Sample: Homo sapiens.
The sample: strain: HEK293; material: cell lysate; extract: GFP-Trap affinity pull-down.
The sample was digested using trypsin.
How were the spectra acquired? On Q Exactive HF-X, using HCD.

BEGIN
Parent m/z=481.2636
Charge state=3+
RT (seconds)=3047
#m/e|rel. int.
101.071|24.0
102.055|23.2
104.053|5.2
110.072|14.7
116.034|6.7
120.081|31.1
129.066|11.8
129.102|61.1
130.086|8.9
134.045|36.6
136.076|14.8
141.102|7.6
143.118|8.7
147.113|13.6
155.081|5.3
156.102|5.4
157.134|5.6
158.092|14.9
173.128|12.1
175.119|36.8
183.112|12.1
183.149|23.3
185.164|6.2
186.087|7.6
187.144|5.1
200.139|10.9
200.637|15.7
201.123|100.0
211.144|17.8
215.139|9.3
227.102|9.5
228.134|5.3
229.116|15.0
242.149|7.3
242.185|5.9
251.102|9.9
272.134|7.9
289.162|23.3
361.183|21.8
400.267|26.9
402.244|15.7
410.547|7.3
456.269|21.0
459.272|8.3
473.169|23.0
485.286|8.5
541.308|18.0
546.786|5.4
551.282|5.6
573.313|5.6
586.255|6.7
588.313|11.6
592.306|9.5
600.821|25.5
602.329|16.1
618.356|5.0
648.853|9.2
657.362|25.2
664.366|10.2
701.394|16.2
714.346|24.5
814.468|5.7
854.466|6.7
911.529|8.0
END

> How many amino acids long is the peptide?
13 residues.

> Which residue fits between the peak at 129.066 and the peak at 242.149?
Gap 113.083: leucine or isoleucine (L/I), residue mass 113.084.

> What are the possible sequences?
GAIVRDLENLGER
Probability: 0.99

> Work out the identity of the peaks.
175.119: y1
600.821: y10 2+
657.362: y11 2+
101.071: a2
102.055: immonium E
361.183: y3
541.308: b10 2+
158.092: y1-NH3
129.066: b2
588.313: y5
592.306: y10-NH3 2+
648.853: y11-NH3 2+
242.149: b3
854.466: b8
551.282: y9 2+

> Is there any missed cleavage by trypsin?
n = 1; after R5.